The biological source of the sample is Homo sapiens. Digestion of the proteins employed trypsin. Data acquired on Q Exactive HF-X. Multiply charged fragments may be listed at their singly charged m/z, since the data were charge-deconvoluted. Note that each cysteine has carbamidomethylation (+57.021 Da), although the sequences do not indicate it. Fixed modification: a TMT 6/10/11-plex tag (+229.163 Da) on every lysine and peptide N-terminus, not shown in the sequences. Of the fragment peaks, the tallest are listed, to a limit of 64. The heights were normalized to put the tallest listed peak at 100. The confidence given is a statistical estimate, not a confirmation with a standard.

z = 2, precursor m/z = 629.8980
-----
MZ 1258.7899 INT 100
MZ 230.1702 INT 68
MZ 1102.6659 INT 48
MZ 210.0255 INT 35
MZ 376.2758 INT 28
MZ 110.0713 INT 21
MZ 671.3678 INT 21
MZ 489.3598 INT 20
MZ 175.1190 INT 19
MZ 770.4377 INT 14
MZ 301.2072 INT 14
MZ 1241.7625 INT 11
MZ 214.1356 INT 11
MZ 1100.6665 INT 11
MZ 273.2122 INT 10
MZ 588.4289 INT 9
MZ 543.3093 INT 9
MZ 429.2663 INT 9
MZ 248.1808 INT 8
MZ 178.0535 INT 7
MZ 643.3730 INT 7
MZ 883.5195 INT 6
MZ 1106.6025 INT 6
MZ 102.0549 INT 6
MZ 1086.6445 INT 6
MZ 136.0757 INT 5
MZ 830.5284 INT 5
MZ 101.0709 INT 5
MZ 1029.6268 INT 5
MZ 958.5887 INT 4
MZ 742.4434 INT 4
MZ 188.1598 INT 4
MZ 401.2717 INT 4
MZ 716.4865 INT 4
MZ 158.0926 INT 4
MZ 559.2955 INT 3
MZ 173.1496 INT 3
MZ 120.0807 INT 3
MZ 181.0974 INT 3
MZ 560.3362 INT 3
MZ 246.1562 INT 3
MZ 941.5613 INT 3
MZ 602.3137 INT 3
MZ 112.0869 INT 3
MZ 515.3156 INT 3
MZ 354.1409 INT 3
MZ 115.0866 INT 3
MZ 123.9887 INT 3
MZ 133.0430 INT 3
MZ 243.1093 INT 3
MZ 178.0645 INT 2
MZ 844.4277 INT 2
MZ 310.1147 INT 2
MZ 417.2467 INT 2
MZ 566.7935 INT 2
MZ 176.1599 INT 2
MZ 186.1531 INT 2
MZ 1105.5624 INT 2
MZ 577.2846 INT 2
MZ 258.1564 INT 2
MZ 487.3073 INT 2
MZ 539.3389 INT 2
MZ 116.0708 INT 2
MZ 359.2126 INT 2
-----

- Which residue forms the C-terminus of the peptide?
  That is lysine (K).

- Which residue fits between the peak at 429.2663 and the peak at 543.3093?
  A gap of 114.0430 fits asparagine (N), residue mass 114.0429.

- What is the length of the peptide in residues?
  Number of residues: 7.

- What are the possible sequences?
  * AQNQVLK | very high, 99%

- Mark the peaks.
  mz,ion
101.0709,imm Q
230.1702,tag ion
273.2122,a1
301.2072,b1
376.2758,y1
401.2717,a2
429.2663,b2
489.3598,y2
515.3156,a3
543.3093,b3
588.4289,y3
643.3730,a4
671.3678,b4
716.4865,y4
742.4434,a5
770.4377,b5
830.5284,y5
883.5195,b6
941.5613,y6-NH3
958.5887,y6
1258.7899,parent

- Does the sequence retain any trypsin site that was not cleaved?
  The peptide contains none.

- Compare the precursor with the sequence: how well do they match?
  The m/z should be 629.8978 in theory, so the error is +0.3 ppm.

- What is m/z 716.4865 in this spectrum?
  m/z 716.4865: y4, the last 4 residues (QVLK), charge 1+.